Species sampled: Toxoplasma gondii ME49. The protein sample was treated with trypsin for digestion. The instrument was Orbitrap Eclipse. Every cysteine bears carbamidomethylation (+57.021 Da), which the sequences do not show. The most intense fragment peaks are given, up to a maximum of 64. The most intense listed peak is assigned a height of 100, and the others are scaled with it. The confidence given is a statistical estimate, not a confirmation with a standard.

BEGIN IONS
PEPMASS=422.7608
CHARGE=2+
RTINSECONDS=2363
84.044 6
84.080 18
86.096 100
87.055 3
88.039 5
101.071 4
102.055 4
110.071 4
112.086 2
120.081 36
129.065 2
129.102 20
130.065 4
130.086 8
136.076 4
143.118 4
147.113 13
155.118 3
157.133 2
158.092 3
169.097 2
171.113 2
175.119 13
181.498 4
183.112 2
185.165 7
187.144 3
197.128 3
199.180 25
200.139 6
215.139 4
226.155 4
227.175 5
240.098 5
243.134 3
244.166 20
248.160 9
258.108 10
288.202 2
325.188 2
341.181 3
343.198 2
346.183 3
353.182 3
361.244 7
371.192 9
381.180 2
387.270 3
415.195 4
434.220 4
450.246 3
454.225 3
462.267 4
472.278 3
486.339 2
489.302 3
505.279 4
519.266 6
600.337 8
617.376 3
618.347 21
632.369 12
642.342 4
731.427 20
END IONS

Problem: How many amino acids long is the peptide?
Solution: Peptide length = 7 residues.

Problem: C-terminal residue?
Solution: K (lysine).

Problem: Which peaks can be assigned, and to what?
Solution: 147.113 = y1, 248.160 = y2, 361.244 = y3, 489.302 = y4, 618.347 = y5, 731.427 = y6, 227.175 = b2, 129.102 = y1-H2O, 130.086 = y1-NH3, 472.278 = y4-NH3, 600.337 = y5-H2O, 199.180 = a2, 187.144 = int. LT-CO, 197.128 = int. LT-H2O, 215.139 = int. LT, 240.098 = int. EQ-H2O, 243.134 = int. LE, 258.108 = int. EQ, 325.188 = int. QLT-H2O, 343.198 = int. QLT, 353.182 = int. LEQ-H2O, 371.192 = int. LEQ, 84.044 = imm E-H2O, 84.080 = imm K-NH3, 86.096 = imm L/I, 101.071 = imm Q, 102.055 = imm E

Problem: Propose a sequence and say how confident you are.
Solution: LLEQLTK (very high, 99%)

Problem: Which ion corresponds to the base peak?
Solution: m/z 86.096: imm L/I, the immonium ion of leucine or isoleucine.

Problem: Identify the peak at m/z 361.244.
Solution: The peak at m/z 361.244 is y3: the last 3 residues (LTK), charge 1+.